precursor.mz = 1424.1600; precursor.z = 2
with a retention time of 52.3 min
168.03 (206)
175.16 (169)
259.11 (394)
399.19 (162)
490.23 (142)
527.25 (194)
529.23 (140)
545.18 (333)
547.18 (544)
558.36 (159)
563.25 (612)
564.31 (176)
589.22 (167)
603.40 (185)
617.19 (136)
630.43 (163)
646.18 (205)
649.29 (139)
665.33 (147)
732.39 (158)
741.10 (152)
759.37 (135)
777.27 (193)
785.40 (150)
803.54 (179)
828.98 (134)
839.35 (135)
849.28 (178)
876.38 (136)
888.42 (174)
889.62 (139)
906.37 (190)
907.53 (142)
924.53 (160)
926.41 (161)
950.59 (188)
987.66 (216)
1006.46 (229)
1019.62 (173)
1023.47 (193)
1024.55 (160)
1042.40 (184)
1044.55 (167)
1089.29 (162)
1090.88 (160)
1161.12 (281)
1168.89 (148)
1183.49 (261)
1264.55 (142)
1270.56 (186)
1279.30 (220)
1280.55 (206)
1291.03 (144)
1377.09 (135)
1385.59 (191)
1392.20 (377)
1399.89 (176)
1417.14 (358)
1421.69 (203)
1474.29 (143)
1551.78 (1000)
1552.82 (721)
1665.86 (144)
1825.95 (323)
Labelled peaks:
mz,ion
589.22,y5
646.18,b6-H2O
759.37,b7-H2O
777.27,b7
785.40,y7-H2O
803.54,y7
906.37,b8-H2O
924.53,b8
1006.46,b9-NH3
1019.62,y9
1023.47,b9
1024.55,b9+i
1183.49,b10
1551.78,y14
1552.82,y14+i
What it could be:
#1 NSMSDEIFVC[+57.0215]IPSYNAESTIEEAIK (confidence 90%)
Precursor mass error: +2.3 ppm
Intensity explained: 29%

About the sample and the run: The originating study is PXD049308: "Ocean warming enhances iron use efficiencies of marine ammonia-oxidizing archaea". Organism(s): Nitrosopumilus maritimus SCM1. Experimental condition: strain: SCM1; material: whole cells; medium: trace metal clean medium with 1 mM ammonia. The peptides come from proteins digested with trypsin. Source instrument: Orbitrap Fusion. Fragment m/z values are accurate only to about 0.5.